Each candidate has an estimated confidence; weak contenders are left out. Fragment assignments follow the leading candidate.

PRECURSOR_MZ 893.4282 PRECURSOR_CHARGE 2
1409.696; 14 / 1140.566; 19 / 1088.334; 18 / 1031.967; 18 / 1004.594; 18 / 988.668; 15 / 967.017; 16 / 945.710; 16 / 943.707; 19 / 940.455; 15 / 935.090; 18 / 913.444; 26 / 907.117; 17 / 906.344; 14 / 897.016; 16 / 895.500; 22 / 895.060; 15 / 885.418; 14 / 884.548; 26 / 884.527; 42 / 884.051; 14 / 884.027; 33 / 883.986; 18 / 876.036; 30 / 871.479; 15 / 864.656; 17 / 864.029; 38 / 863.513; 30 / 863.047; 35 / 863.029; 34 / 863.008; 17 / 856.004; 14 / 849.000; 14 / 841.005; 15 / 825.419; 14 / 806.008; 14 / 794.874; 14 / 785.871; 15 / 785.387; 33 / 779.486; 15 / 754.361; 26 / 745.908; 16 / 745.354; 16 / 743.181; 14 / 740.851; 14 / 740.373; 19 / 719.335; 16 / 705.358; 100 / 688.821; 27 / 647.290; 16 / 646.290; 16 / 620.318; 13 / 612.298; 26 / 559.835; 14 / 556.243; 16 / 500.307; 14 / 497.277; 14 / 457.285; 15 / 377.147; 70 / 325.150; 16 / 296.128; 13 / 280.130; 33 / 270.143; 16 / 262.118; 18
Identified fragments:
280.130,y2 +NF
556.243,y4 +EF
785.387,y6 +TK
913.444,y7 +Q
1140.566,y9 +NL
1409.696,y12 +PTA
705.358,y12++
262.118,b2 +NF
377.147,b3 +D
646.290,b6 +PTA
754.361,y13-NH3++
745.354,b13-NH3++
Best candidate: NFDPTANLQTKEFNF, probability 0.99
Elemental formula: C81H116N20O26 | Monoisotopic mass: 1784.8370 Da | Share of listed intensity explained: 28% | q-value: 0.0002 | From protein: Importin subunit alpha-4 (Kpna3, O35344) | Protein positions: 507-521 | Organism: Mus musculus | Neutral mass: 1784.842 Da | Residues the ladder does not order: N1-F2, P4-A6, N7-L8, T10-K11, E12-F13, N14-F15

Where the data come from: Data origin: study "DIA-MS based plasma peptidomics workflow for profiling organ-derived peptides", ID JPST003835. Sampled organism(s): Mus musculus. Sample conditions: material: pancreas; extract: endogenous peptide extract. Data were acquired on peptides that had not been treated with a protease. Instrument = timsTOF HT.